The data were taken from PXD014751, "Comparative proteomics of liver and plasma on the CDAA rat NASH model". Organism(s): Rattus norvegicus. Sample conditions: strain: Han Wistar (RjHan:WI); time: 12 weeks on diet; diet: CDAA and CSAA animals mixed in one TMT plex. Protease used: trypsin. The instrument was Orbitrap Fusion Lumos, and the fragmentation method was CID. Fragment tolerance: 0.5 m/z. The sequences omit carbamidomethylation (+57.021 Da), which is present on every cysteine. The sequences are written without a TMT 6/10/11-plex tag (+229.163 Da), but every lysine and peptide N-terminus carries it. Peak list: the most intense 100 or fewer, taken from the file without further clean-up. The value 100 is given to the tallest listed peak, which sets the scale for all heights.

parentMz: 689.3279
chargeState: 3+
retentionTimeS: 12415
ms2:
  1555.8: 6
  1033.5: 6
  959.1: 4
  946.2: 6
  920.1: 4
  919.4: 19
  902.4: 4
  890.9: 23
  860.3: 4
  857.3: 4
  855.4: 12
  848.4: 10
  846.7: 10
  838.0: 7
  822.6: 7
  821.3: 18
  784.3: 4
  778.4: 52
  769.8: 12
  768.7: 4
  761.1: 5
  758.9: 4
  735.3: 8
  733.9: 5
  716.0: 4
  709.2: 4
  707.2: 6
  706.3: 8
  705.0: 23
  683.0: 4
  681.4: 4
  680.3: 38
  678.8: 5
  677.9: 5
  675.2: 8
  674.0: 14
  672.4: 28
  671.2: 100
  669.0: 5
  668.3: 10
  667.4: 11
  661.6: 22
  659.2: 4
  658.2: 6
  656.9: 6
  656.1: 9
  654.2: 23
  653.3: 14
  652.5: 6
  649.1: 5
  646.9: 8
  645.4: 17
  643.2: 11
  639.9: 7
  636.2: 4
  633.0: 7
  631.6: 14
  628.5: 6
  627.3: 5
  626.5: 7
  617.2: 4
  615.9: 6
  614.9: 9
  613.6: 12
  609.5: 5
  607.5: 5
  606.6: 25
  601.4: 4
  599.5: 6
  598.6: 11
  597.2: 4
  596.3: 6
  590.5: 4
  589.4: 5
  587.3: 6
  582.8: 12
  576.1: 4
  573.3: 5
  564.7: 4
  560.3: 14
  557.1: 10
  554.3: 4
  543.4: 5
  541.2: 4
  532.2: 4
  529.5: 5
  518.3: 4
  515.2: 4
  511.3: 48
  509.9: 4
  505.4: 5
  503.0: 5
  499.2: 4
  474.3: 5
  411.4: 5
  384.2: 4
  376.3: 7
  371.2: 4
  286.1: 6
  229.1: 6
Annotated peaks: 229.1: y2; 286.1: y3; 511.3: y6; 631.6: b9 2+; 658.2: y7; 705.0: b10 2+; 706.3: b4; 769.8: b11-H2O 2+ or b11-NH3 2+; 778.4: b11 2+; 821.3: b5; 846.7: b13-H2O 2+; 855.4: b13 2+; 890.9: b14 2+; 919.4: y9 or b15 2+; 1555.8: b11
Likeliest peptide: IYAEDPDNNFM[Oxidation]PGAGPL [very likely]
Mods: oxidation on M11 | Chemical formula: C89[13C]4H137N20[15N]O30S | Calculated mass: 2064.9665 Da | Precursor mass error: -2.3 ppm | Intensity explained: 27% | Bond coverage: 8 of 16 | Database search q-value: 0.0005 | Protein: Methylcrotonoyl-CoA carboxylase subunit alpha, mitochondrial (Mccc1, Q5I0C3) | Protein positions: 382-398 | Species: Rattus norvegicus | Cleavage: one end was not made by the enzyme | Residues the ladder does not order: I1-E4, P6-N9, P12-G13, P16-L17